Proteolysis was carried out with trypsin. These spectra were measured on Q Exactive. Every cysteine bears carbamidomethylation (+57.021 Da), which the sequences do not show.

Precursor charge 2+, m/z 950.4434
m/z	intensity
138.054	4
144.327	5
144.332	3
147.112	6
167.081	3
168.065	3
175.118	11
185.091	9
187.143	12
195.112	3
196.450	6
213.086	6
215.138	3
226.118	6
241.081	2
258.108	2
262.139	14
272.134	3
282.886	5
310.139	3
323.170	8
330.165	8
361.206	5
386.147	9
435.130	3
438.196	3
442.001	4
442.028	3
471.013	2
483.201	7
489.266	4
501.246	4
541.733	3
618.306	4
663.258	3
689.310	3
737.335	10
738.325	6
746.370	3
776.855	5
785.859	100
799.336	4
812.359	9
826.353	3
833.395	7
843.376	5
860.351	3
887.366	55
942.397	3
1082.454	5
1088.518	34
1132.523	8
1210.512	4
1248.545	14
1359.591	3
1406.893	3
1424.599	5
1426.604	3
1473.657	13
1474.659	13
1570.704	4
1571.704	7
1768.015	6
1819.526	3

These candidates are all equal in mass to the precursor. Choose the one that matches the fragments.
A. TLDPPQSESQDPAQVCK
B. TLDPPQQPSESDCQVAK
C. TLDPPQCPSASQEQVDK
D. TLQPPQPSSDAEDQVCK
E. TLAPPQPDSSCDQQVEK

Answer: C (TLDPPQCPSASQEQVDK).

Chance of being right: 99%
Fragment ions:
785.859: y14²⁺
1088.518: y10
262.139: y2
1248.545: y11
1474.659: y13 13C
1473.657: y13
187.143: a2
737.335: y13²⁺
185.091: internal-PS
812.359: b7
386.147: internal-PQC
323.170: internal-PPQ
330.165: b3
833.395: y7
1571.704: y14 13C
483.201: internal-PPQC
213.086: internal-DP
147.112: y1
226.118: internal-PQ
361.206: y3
776.855: y14-H2O²⁺
843.376: y15²⁺
489.266: y4
618.306: y5
1570.704: y14
746.370: y6
215.138: b2
167.081: internal-PS-H2O
310.139: internal-DPP
1359.591: y12-NH3
195.112: internal-PP
438.196: internal-DPPQ
258.108: internal-QE